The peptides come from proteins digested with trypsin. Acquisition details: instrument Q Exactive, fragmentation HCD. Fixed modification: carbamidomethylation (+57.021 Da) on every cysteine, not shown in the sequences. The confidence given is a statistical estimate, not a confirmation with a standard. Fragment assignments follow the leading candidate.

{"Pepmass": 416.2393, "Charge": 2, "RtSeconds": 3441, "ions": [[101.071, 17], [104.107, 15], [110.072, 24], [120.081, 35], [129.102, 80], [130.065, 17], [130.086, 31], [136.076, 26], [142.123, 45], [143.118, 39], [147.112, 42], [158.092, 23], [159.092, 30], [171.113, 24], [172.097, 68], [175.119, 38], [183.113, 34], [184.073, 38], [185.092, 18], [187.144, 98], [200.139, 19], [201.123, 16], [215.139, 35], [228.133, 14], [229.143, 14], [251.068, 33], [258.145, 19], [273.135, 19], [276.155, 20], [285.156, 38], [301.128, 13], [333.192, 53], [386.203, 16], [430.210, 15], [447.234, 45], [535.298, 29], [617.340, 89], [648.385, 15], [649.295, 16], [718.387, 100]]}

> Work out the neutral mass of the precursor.
Multiplying (m/z − 1.00728) by 2 gives a neutral mass of 830.464 Da.

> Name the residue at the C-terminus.
K, lysine.

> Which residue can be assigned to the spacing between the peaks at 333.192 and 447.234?
Subtraction gives 114.042, which matches the residue mass of asparagine (N) (114.043).

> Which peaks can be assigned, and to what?
y1-H2O	129.102
y1-NH3	130.086
y1	147.112
imm. W	159.092
a2	187.144
b2	215.139
int(GIN)	285.156
y2	333.192
int(TGIN)	386.203
y3-NH3	430.210
y3	447.234
y5	617.340
y6	718.387

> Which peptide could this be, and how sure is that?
{"ITGINWK": "confident, 99%"}

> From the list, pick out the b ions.
b2.

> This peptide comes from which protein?
Tr-type G domain-containing protein (D9Q98_006853, A0A9D4TJ30), residues 391 to 397.

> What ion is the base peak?
The annotation at m/z 718.387 is y6, which stands for the last 6 residues (TGINWK), charge 1+.

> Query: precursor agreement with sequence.
The computed m/z is 416.2398; the error is therefore -1.2 ppm.